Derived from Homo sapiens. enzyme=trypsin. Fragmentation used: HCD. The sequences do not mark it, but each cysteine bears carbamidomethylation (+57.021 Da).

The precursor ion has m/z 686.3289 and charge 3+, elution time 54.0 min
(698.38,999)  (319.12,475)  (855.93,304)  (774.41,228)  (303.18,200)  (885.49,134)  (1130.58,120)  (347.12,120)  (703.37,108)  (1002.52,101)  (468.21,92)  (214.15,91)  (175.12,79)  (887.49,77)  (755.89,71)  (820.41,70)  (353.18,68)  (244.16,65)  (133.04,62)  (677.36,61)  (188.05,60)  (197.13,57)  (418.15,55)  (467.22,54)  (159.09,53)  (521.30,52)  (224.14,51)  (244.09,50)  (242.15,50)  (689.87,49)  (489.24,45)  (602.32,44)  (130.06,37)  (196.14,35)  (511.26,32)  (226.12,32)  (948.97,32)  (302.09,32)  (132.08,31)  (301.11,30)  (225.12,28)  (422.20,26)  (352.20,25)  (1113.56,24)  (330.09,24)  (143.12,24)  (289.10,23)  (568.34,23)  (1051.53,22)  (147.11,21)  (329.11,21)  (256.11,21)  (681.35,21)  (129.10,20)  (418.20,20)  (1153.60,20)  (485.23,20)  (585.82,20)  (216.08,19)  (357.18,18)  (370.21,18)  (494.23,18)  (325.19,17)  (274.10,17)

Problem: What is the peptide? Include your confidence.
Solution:
* CWAEDPQERPPFQQIR [99%]

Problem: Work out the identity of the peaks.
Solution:
175.12  y1
885.49  y7
521.30  y8 2+
585.82  y9 2+
698.38  y11 2+
755.89  y12 2+
820.41  y13 2+
855.93  y14 2+
948.97  y15 2+
347.12  b2
418.15  b3
1153.60  y9-NH3
689.87  y11-NH3 2+
329.11  b2-H2O
133.04  a1
319.12  a2
214.15  internal QI-CO
226.12  internal PQ
242.15  internal QI
370.21  internal QQI
511.26  internal PQER
159.09  imm. W